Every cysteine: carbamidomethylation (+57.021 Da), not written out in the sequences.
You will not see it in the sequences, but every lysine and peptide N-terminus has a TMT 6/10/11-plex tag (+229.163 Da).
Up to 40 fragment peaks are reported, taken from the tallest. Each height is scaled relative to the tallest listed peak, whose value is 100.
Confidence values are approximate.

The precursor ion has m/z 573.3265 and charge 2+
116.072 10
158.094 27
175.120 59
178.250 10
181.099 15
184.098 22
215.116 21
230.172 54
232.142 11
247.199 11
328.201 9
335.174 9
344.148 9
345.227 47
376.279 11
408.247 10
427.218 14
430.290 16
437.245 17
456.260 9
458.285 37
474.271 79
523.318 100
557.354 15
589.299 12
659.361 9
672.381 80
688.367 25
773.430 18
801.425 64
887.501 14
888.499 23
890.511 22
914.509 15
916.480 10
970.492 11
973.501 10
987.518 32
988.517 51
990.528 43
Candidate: DLVDEAVR (99%)
Mods: only the fixed ones; Molecular formula: C46[13C]4H85N12[15N]O17; Calculated mass: 1144.6291 Da; Error: +8.2 ppm; Intensity explained: 53%; Bond coverage: 5 of 7; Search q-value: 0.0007; From protein: Transcriptional regulator, GntR family (Dhaf_0274, B8G0S3); Organism: Desulfitobacterium hafniense
Fragment ions: y1 +R = 175.120, y3 +AV = 345.227, y4 +E = 474.271, y5 +D = 589.299, y6 +V = 688.367, b2 +DL = 458.285, b3 +V = 557.354, b4 +D = 672.381, b5 +E = 801.425, y1-NH3 = 158.094, y3-NH3 = 328.201, y4-H2O = 456.260, a2 = 430.290, a5 = 773.430, VDE internal = 344.148, cleaved tag = 230.172

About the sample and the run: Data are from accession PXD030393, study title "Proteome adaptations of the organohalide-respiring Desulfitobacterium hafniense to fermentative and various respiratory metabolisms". Derived from Desulfitobacterium hafniense DCB-2. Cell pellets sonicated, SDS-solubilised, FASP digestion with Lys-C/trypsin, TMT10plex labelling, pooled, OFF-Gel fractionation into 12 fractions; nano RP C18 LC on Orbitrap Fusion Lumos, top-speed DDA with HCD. Conditions of this sample: strain: DCB-2; material: cells; extract: OFF-Gel peptide fraction; fraction: 01. Proteins were proteolysed with trypsin. Instrument used: Orbitrap Fusion Lumos. Fragmentation used: HCD.